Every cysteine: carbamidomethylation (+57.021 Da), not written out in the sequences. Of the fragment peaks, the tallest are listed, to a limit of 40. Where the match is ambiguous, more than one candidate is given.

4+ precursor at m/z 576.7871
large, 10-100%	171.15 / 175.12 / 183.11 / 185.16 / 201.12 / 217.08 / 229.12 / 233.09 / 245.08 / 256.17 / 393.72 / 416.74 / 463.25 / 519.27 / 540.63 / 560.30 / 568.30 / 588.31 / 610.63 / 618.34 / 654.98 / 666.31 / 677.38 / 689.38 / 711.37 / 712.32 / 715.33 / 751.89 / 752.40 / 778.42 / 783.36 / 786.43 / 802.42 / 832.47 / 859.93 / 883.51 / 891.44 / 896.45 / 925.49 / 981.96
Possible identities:
#1 EVLDEDTDEEKETLKNQLR | 90%
Modifications: none
Formula: C95H158N26O40
Calculated monoisotopic mass: 2303.1129 Da
Error: +2.8 ppm
Backbone bonds with an ion: 7 of 18
Protein match: Rab GTPase-activating protein 1 (RABGAP1, Q9Y3P9)
Residues: 990-1008
Protein's organism: Homo sapiens
Measured neutral mass: 2303.119 Da
Order taken from the database: E1-V2, D4-E5, E9-L18
Interpreted peaks:
175.12  y1
201.12  a2
229.12  b2
463.25  y11³⁺
654.98  y16³⁺
751.89  y12²⁺
752.40  y12²⁺ isotope
802.42  y13²⁺
859.93  y14²⁺
981.96  y16²⁺
Likely co-fragmented peptide: AGDKDDITEPAVCALR (3+), giving y4 519.27, y5 618.34, y6 689.38, b7 715.33, y7 786.43

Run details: Organisms in this study: Homo sapiens and Mus musculus. Protease used: trypsin. The measurements used Q Exactive as the mass spectrometer and HCD for fragmentation.